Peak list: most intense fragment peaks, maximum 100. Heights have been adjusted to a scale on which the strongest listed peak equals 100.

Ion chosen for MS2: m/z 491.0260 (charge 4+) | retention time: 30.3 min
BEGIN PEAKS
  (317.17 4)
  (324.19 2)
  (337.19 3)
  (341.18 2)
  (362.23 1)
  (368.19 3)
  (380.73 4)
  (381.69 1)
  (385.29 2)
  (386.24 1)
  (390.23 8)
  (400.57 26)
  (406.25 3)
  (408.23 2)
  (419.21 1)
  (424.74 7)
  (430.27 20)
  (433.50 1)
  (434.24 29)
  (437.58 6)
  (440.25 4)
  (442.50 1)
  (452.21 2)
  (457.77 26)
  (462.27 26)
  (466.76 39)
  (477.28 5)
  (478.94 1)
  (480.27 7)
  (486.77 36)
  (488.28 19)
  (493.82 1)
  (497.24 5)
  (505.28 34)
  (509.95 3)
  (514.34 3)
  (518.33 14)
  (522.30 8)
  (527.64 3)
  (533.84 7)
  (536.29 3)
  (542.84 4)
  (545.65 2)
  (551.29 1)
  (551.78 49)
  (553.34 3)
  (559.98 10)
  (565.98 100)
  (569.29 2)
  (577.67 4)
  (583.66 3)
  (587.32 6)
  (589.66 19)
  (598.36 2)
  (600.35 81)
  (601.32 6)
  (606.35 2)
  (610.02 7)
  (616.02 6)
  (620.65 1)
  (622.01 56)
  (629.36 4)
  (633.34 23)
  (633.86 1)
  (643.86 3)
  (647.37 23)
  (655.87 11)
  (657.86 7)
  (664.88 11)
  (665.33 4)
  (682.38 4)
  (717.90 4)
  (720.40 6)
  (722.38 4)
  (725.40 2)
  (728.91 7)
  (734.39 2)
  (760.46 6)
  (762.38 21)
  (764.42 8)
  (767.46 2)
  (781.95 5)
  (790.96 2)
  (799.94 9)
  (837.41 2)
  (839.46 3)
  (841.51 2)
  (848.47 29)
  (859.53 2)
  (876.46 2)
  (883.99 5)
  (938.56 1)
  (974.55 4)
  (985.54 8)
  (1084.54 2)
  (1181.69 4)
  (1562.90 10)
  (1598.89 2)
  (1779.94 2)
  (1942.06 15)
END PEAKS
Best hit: PPAPAAQEPKDVLEKKKD (near certain)
PTMs: none
Share of listed intensity explained: 77%
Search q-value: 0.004
Precursor neutral mass: 1960.075 Da
Fragment annotation: y5^2+ at 324.19, internal PAPA at 337.19, internal PKD at 341.18, y6^2+ at 380.73, internal KKK at 385.29, internal EKK at 386.24, y3 at 390.23, y10^3+ at 400.57, a5 at 406.25, internal PAPAA at 408.23, y15^4+ at 424.74, y7^2+ at 430.27, b5 at 434.24, internal PKDV at 440.25, y16^4+ at 442.50, y17^4+ at 466.76, a6 at 477.28, precursor-17^4+ at 486.77, internal PAAQE at 497.24, b6 at 505.28, y13^3+ at 509.95, internal EKKK at 514.34, y4 at 518.33, internal PAPAAQ at 536.29, b11^2+ at 551.78, internal PKDVL at 553.34, y15^3+ at 565.98, y16^3+ at 589.66, y10^2+ at 600.35, b12^2+ at 601.32, b17^3+ at 610.02, y17^3+ at 622.01, y5-18 at 629.36, b7 at 633.34, y5 at 647.37, y11-18^2+ at 655.87, b13^2+ at 657.86, y11^2+ at 664.88, internal PKDVLE at 682.38, y12-17^2+ at 720.40, b14^2+ at 722.38, y12^2+ at 728.91, a8 at 734.39, y6 at 760.46, b8 at 762.38, y13^2+ at 764.42, y14^2+ at 799.94, y15-18^2+ at 839.46, y7-18 at 841.51, y15^2+ at 848.47, y7 at 859.53, y16^2+ at 883.99, y8 at 974.55, b11-18 at 1084.54, y10-18 at 1181.69, y14 at 1598.89

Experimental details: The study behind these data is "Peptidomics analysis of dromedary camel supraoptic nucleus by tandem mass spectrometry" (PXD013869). Sample origin: Camelus dromedarius. Was there a digestion step? No, the peptides were measured without protease treatment. These spectra were measured on impact HD.